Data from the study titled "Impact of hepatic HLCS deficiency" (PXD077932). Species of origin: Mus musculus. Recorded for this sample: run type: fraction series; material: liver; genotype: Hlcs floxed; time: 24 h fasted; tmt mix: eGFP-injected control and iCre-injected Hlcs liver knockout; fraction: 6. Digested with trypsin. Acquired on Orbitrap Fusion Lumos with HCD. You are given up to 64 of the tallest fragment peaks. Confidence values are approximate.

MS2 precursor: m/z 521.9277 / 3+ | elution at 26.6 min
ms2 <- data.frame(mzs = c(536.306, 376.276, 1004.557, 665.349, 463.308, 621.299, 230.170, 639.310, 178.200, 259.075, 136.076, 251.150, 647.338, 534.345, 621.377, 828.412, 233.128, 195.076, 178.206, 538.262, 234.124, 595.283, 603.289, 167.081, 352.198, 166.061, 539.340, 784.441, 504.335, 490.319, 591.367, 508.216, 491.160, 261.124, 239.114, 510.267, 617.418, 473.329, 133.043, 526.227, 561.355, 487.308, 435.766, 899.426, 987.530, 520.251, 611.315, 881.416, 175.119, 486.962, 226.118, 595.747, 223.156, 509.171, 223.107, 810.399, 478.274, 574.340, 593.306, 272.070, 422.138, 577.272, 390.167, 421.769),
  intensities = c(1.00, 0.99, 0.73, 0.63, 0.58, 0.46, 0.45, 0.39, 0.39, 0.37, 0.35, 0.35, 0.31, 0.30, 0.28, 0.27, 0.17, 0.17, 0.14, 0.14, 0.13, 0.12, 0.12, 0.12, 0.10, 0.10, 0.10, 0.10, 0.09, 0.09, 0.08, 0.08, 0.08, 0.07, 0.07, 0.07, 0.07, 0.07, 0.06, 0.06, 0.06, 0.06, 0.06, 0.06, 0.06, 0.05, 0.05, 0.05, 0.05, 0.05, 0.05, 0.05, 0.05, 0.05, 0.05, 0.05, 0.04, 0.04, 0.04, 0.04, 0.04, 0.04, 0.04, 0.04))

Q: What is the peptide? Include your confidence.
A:
- IHTGETPYEC(cam)K(tmt)	99%

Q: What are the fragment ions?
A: 133.04 Imm-C(cam), 136.08 Imm-Y, 223.16 a2, 230.17 whole tag, 233.13 internal PY-28, 239.11 internal HT, 251.15 b2, 261.12 internal PY, 352.20 b3, 376.28 y1, 390.17 internal PYE, 510.27 a5, 520.25 b5-18, 536.31 y2, 538.26 b5, 611.32 a6, 621.30 b6-18, 639.31 b6, 647.34 y3-18, 665.35 y3, 810.40 y4-18, 828.41 y4, 881.42 b8-18, 899.43 b8

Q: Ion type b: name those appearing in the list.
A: b2, b3, b5, b6 and b8.